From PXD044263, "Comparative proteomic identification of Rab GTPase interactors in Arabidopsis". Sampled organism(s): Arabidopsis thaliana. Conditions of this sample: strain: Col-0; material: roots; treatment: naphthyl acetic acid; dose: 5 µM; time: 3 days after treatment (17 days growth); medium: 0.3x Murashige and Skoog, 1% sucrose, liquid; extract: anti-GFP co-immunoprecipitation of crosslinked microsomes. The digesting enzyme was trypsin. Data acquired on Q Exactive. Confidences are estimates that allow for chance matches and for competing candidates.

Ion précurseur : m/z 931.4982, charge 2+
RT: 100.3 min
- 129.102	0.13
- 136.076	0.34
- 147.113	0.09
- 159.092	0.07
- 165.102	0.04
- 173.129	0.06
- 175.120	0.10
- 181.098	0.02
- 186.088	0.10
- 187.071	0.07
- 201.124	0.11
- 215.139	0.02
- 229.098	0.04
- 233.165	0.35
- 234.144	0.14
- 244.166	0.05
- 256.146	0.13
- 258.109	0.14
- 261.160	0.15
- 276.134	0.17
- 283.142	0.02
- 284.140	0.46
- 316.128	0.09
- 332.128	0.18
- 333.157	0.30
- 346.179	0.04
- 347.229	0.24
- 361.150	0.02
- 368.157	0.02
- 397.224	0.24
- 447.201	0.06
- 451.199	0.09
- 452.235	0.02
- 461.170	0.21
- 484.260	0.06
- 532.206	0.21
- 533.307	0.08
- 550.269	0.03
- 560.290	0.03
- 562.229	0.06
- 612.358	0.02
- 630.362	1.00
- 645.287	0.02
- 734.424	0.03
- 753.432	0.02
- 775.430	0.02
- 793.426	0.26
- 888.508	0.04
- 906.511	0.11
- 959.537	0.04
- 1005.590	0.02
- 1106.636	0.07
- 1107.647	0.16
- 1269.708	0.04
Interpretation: IFQGFYTVLYPWLSK
Reliability: 99%
Molecular formula: C95H132N18O21 | Calculated monoisotopic mass: 1860.9814 Da | Precursor error: +0.2 ppm | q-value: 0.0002
Explained peaks:
mz,ion
129.102,y1-H2O
136.076,Y immonium
147.113,y1
159.092,W immonium
173.129,internal-TV-CO
186.088,internal-QG
201.124,internal-TV
233.165,a2
234.144,y2
256.146,internal-PW-CO
261.160,b2
276.134,internal-FQ
284.140,internal-PW
333.157,internal-FQG
347.229,y3
397.224,internal-PWL
447.201,internal-YPW
533.307,y4
560.290,internal-LYPW
612.358,y5-H2O
630.362,y5
793.426,y6
888.508,y7-H2O
906.511,y7
1005.590,y8
1106.636,y9
1269.708,y10